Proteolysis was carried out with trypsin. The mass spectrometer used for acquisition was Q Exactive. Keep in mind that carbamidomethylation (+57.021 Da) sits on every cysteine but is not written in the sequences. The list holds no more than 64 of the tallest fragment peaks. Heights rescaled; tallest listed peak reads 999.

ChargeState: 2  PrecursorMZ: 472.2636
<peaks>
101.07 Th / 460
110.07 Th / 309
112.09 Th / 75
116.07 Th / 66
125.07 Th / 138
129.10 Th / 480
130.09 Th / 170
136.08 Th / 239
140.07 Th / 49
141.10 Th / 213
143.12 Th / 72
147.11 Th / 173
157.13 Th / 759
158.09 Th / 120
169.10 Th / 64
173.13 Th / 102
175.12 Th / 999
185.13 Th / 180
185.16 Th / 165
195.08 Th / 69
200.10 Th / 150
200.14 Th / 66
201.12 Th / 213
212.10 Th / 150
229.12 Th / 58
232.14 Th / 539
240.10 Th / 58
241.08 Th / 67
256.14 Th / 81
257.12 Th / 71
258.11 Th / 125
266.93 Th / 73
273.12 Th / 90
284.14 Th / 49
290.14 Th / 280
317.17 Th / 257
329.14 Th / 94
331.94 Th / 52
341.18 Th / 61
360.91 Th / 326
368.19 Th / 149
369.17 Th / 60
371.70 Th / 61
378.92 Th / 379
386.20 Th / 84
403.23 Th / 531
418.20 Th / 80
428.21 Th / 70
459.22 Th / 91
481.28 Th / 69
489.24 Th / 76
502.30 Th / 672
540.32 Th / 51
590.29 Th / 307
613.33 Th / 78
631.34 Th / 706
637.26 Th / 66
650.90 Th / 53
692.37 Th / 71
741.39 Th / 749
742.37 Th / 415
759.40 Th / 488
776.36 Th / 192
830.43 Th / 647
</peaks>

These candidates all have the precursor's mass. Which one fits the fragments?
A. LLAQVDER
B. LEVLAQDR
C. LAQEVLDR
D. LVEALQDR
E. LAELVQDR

LAQEVLDR, option C. Ion types: b and y; matched: 2 for A, 5 for B, 8 for C, 4 for D and 6 for E.

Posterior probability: 0.99
Matched peaks: 175.12 -> y1+; 290.14 -> y2+; 403.23 -> y3+; 502.30 -> y4+; 631.34 -> y5+; 759.40 -> y6+; 830.43 -> y7+; 185.13 -> b2+; 158.09 -> y1-NH3+; 273.12 -> y2-NH3+; 386.20 -> y3-NH3+; 613.33 -> y5-H2O+; 741.39 -> y6-H2O+; 742.37 -> y6-NH3+; 157.13 -> a2+; 200.10 -> internal-AQ; 201.12 -> internal-EV-CO; 229.12 -> internal-EV; 240.10 -> internal-QE-H2O; 258.11 -> internal-QE; 329.14 -> internal-AQE; 101.07 -> immonium Q; 112.09 -> immonium R-NH3
Another precursor seems to contribute: APWTAADGR (2+, m/z 472.73): 169.10 -> b2+; 232.14 -> y2+; 418.20 -> y4+; 489.24 -> y5+; 590.29 -> y6+; 776.36 -> y7+